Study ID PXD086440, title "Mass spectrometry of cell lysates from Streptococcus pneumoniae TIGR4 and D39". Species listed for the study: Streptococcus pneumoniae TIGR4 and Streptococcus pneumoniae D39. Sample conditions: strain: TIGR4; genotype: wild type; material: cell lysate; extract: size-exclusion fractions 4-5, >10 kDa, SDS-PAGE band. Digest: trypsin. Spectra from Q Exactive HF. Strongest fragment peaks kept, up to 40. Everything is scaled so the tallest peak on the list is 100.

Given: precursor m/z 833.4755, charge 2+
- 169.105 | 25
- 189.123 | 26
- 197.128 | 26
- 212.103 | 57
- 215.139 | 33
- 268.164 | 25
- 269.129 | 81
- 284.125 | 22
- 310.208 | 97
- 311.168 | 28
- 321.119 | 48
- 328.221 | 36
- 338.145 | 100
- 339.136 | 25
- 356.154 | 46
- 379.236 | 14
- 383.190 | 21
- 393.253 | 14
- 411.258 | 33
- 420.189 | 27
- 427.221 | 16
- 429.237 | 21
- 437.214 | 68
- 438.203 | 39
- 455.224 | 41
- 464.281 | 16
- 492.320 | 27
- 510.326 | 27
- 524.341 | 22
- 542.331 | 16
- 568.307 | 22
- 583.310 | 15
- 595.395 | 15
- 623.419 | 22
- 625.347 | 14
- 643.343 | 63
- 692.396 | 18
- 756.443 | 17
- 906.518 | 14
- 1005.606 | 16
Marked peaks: 189.123 y2 +IG; 643.343 y7; 215.139 b2 +LT; 328.221 b3 +L; 756.443 b7; 197.128 b2-H2O; 310.208 b3-H2O; 524.341 b5-H2O; 623.419 b6-H2O; 906.518 b9-H2O; 1005.606 b10-H2O; 268.164 internal PAV; 284.125 internal DPA; 356.154 internal PNGS; 383.190 internal VDPA; 429.237 internal LTVD; 455.224 internal PNGSV; 568.307 internal PNGSVI
Top candidate: LTLLTVDPAVPNGSVIG
Reliability: probable
Formula: C75H128N18O24 | Monoisotopic mass: 1664.9349 Da | Precursor mass error: +0.9 ppm | Share of listed intensity explained: 44% | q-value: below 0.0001 | From protein: Methionine--tRNA ligase (metG, P67580) | Protein positions: 649-665